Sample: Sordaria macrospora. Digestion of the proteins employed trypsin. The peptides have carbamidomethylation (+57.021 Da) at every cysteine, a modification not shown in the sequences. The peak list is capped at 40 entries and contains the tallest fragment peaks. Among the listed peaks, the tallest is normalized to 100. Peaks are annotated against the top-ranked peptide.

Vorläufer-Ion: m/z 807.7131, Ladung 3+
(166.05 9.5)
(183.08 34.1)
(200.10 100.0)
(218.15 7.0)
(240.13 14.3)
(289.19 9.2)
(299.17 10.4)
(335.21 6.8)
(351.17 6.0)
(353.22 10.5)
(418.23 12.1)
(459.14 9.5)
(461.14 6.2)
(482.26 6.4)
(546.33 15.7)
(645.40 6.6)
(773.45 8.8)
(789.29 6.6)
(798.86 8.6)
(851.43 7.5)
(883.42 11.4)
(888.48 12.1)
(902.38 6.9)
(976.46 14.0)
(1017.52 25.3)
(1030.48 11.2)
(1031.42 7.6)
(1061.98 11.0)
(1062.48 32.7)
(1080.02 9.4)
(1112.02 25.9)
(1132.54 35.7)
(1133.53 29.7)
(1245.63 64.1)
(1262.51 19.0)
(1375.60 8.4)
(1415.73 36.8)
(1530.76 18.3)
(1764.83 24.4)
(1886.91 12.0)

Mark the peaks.
y2 (218.15), y3 (289.19), y4 (418.23), y5 (546.33), y6 (645.40), y7 (773.45), y8 (888.48), y9 (1017.52), y10 (1132.54), y11 (1245.63), y13 (1415.73), y14 (1530.76), y16 (1764.83), y19 2+ (1061.98), b2 (200.10), b3 (299.17), y17-CH4SO (1886.91), b2-NH3 (183.08)

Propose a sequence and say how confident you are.
1. AQVGDWSM[Oxidation]DGILDEDQVKEAAK [0.99]

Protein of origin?
Oxysterol-binding protein (SMACR_06422, A0A8S8ZH84), residues 449 to 470.

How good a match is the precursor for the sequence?
With a calculated m/z of 807.7128, the error comes to +0.4 ppm.

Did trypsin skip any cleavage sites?
No cut occurred after K18, so the count is 1.